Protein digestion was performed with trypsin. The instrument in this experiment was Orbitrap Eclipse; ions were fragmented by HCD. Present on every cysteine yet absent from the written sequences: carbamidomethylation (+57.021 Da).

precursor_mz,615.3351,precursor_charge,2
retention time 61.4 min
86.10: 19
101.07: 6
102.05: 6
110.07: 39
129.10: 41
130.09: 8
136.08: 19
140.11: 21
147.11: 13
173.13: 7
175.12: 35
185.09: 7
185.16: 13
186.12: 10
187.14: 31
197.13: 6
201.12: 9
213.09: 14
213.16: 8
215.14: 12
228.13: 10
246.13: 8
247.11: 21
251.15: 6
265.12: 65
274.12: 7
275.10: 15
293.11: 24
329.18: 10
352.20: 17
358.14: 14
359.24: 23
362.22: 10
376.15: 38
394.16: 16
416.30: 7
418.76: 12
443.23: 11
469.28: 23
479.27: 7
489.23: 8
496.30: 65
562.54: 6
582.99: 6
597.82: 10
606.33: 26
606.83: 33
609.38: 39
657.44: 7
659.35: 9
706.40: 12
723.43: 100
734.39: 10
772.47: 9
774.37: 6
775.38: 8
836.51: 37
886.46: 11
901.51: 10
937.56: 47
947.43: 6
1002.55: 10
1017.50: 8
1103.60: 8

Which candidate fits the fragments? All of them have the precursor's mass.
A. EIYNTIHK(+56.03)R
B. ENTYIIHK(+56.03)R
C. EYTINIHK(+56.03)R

C, peptide EYTINIHK(+56.03)R.

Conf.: 90%
Fragment ions: {"723.43": "y5", "265.12": "a2", "496.30": "y3", "937.56": "y7", "110.07": "imm H", "609.38": "y4", "376.15": "b3-H2O", "836.51": "y6", "175.12": "y1", "606.83": "prec-H2O++ iso1", "187.14": "int. TI-CO", "606.33": "prec-H2O++", "293.11": "b2", "359.24": "y2", "469.28": "y7++", "136.08": "imm Y", "86.10": "imm L/I", "394.16": "b3", "275.10": "b2-H2O", "706.40": "y5-NH3", "215.14": "int. TI", "418.76": "y6++", "329.18": "int. TIN", "362.22": "y5++", "228.13": "int. IN", "489.23": "b4-H2O", "479.27": "y3-NH3", "102.05": "a1", "251.15": "int. IH", "197.13": "int. TI-H2O"}